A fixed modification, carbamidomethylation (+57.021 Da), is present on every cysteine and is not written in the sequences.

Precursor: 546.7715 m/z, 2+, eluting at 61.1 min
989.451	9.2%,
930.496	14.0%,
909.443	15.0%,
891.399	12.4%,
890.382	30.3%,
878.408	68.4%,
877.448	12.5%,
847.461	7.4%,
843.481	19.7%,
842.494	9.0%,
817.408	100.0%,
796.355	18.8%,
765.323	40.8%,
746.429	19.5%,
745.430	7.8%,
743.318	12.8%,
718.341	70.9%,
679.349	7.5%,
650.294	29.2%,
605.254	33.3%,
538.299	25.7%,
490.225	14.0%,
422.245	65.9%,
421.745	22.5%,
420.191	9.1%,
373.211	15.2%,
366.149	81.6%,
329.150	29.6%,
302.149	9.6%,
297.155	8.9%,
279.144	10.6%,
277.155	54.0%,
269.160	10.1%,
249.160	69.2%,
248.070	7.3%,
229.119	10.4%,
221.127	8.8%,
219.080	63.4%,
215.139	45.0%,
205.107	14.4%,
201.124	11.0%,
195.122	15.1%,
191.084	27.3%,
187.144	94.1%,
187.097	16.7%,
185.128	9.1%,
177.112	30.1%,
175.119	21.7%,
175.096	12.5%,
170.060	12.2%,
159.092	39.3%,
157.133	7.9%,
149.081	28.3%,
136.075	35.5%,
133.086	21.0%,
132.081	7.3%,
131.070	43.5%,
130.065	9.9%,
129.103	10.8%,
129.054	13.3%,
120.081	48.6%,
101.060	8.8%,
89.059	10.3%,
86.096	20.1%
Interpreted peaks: immonium L/I at 86.096, y1+ at 175.119, a2+ at 187.144, b2+ at 215.139, b6+ at 718.341, y6+ at 765.323, y7+ at 878.408
Top hit: TLLM(ox)ENAER
Confidence in the match: 0.95
Elemental formula: C44H77N13O17S
Monoisotopic mass: 1091.5281 Da
Mass error: +0.3 ppm
Bonds covered: 4 of 8
From protein: Integrator complex subunit 13 (INTS13, Q9NVM9)
Protein positions: 145-153
Neutral mass: 1091.528 Da
Order not fixed by the main ion series: T1-L2, M4-N6, A7-E8

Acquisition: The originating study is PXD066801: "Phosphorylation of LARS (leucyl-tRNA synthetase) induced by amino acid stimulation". Taxon: Homo sapiens. The enzyme used for digestion was trypsin. Instrument | Orbitrap Eclipse.